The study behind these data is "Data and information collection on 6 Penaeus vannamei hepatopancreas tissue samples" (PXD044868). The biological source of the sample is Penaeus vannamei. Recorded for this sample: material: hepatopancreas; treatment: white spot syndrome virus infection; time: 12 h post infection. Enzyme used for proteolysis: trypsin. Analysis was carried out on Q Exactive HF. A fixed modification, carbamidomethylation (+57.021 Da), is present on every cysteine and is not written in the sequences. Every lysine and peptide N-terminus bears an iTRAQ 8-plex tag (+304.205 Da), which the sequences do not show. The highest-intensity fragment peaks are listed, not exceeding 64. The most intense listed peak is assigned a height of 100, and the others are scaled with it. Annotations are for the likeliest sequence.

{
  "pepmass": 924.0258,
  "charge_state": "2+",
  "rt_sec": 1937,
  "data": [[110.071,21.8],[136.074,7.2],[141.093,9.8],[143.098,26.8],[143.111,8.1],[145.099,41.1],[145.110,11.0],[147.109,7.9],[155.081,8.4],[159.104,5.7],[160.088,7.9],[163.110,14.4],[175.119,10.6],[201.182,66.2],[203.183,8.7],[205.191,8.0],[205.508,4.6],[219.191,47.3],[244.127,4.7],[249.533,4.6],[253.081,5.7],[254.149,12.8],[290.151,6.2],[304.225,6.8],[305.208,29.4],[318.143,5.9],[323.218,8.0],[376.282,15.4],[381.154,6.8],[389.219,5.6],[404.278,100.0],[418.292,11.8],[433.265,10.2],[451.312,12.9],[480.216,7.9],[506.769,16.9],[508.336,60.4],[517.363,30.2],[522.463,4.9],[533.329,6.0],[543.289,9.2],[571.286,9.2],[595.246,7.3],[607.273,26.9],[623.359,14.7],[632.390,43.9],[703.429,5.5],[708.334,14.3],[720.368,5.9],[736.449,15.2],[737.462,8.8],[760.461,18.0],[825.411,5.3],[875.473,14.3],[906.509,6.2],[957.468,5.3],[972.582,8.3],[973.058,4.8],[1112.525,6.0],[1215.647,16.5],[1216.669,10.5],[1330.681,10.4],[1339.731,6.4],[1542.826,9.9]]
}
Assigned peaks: 451.312 = y1, 508.336 = y2, 623.359 = y3, 736.449 = y4, 972.582 = y6, 1215.647 = y9, 1330.681 = y10, 404.278 = b1, 517.363 = b2, 632.390 = b3, 703.429 = b4, 760.461 = b5, 875.473 = b6, 506.769 = b7^2, 1339.731 = b10, 376.282 = a1, 110.071 = imm. H, 305.208 = cleaved tag
What it could be:
1) VIN(+0.98)AGDHVIN(+0.98)GK: 99%
Theoretical neutral mass: 1846.0410 Da
Precursor error: -2.1 ppm
Share of listed intensity explained: 45%
Bond coverage: 11 of 11
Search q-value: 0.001
Source protein: RNA recognition motif (RRM) (C7M84_003220, A0A3R7T1U5)
Location: 113-124
Observed mass: 1846.037 Da
Residues whose order the peaks leave open: none